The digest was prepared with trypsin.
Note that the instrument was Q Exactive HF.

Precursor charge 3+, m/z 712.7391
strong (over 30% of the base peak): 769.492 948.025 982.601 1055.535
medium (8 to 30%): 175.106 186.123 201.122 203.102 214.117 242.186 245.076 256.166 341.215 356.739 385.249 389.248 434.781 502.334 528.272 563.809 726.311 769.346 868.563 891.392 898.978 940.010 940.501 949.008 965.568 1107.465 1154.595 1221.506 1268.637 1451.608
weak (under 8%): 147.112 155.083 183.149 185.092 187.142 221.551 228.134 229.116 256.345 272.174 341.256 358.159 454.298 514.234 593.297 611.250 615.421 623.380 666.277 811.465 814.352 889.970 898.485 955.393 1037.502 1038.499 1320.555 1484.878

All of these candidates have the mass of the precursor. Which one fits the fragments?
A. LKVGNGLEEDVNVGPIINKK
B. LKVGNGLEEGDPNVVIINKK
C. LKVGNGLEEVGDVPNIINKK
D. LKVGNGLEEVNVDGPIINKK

Pick A, LKVGNGLEEDVNVGPIINKK.

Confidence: 0.99
Explained peaks: 769.492: y7; 1055.535: b10; 948.025: y18²⁺; 982.601: y9; 868.563: y8; 242.186: b2; 502.334: y4; 1154.595: b11; 1268.637: b12; 389.248: y3; 385.249: y7²⁺; 940.501: b9; 341.215: internal IIN; 245.076: internal ED; 528.272: b10²⁺; 356.739: y6²⁺; 214.117: internal VN; 186.123: internal VN-CO; 965.568: y9-NH3; 434.781: y8²⁺; 341.256: b3; 889.970: y17-NH3²⁺; 615.421: y5; 811.465: b8; 1038.499: b10-NH3; 898.485: y17²⁺; 228.134: internal IN; 147.112: y1; 155.083: internal GP
Further peaks fit a co-eluting peptide: TTGADEIMVNSETFEHSDR, 3+, precursor 713.65. Ions: 203.102: b2; 514.234: y4; 891.392: y7; 1107.465: y9; 1221.506: y10